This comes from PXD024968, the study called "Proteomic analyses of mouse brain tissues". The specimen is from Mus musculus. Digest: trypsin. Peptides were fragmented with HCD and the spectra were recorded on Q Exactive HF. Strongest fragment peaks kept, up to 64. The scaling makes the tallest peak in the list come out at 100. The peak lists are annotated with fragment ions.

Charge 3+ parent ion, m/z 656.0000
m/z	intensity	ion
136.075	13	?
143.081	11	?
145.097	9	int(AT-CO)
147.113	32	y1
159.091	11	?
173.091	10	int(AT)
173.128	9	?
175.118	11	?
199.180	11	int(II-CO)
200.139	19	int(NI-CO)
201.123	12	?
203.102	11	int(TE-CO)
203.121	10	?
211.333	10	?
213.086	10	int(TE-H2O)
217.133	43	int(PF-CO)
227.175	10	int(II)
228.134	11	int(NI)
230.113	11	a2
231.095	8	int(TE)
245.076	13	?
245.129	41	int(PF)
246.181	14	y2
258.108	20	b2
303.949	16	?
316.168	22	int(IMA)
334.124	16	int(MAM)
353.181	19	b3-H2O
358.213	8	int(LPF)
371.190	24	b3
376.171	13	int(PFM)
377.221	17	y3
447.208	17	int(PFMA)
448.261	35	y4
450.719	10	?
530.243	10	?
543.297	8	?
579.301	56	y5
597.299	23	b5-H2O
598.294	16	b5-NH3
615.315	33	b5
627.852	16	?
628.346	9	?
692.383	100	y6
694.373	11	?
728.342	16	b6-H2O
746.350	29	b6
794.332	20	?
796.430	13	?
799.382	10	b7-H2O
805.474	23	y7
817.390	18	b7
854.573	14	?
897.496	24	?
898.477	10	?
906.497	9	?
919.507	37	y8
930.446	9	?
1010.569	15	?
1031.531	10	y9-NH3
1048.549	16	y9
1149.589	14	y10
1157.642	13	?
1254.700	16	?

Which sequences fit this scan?
#1 QELPFMATENIIMAMVK (almost certain, 99%)

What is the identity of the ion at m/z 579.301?
m/z: 579.301 | Ion: y5 | Description: the last 5 residues (MAMVK), charge 1+

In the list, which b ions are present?
b2, b3, b5, b6 and b7.

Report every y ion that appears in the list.
y1, y2, y3, y4, y5, y6, y7, y8, y9 and y10.